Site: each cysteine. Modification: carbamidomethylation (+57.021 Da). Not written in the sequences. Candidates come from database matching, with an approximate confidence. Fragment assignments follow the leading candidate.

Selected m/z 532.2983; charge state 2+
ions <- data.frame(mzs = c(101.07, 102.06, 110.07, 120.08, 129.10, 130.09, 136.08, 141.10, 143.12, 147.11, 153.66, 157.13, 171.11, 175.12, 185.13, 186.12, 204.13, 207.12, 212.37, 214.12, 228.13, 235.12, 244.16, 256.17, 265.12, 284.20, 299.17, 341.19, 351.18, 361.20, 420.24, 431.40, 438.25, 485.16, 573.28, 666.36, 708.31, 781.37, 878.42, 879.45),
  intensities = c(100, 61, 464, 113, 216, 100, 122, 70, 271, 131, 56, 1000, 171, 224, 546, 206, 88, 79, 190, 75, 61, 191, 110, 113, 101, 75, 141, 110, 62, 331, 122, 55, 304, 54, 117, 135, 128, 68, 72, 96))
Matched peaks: 110.07 [Imm-H] | 129.10 [y1-18] | 130.09 [y1-17] | 147.11 [y1] | 157.13 [a2] | 185.13 [b2] | 186.12 [y2-18] | 204.13 [y2] | 207.12 [PH-28 internal] | 214.12 [NV internal] | 228.13 [LN internal] | 235.12 [PH internal] | 299.17 [b3] | 341.19 [y3] | 420.24 [y4-18] | 438.25 [y4] | 666.36 [y6]
Putative IDs:
1) ALNVDIPHGK (very strong)
Modifications: none | Calculated monoisotopic mass: 1062.5822 Da | Intensity explained: 59% | Bonds covered: 7 of 9 | From protein: UvrABC system protein A (uvrA2, Q0K0W6) | Position in protein: 1037-1046

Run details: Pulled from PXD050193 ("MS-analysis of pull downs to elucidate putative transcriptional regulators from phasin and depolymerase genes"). Source organism: Cupriavidus necator H16. Sample conditions: strain: Re2058/pCB113 (derived from H16); material: promoter pull-down eluate from crude protein extract; medium: mineral salts medium with canola oil and urea; treatment: promoter DNA pull-down. Digested with trypsin. Note that the instrument was Q Exactive HF. Multiply charged fragments may be listed at their singly charged m/z, since the data were charge-deconvoluted.